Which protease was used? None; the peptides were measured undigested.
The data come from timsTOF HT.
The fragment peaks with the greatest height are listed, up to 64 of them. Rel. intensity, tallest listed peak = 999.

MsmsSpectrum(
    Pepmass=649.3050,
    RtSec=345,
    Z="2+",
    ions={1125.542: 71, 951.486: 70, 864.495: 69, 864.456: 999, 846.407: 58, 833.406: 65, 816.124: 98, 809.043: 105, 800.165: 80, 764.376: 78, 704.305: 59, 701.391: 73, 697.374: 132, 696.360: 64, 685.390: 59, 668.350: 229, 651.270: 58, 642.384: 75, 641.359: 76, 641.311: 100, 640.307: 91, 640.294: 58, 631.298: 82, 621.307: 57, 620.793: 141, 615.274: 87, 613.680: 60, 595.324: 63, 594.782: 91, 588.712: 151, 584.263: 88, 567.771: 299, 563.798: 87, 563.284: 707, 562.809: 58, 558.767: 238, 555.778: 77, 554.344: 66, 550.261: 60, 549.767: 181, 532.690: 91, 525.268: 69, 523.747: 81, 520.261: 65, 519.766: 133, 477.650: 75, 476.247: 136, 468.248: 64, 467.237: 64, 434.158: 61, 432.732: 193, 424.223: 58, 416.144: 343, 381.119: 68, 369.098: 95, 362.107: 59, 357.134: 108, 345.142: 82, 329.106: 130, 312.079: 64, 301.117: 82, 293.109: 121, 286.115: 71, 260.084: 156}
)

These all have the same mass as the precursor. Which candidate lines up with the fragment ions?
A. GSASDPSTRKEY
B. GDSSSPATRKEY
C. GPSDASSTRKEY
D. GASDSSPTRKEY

B = GDSSSPATRKEY. Count of matched b and y ions: 4 for A, 13 for B, 5 for C and 4 for D.

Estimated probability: 99%
Ion assignments: 260.084: b3, 293.109: y2-H2O, 329.106: b4-H2O, 416.144: b5-H2O, 424.223: y7-NH3(2+), 432.732: y7(2+), 434.158: b5, 467.237: y8-H2O(2+), 476.247: y8(2+), 519.766: y9(2+), 549.767: b11-H2O(2+), 550.261: b11-NH3(2+), 554.344: int(PATRK), 558.767: b11(2+), 563.284: y10(2+), 595.324: y4, 620.793: y11(2+), 640.294: prec-H2O(2+), 696.360: y5, 864.456: y7, 951.486: y8, 1125.542: y10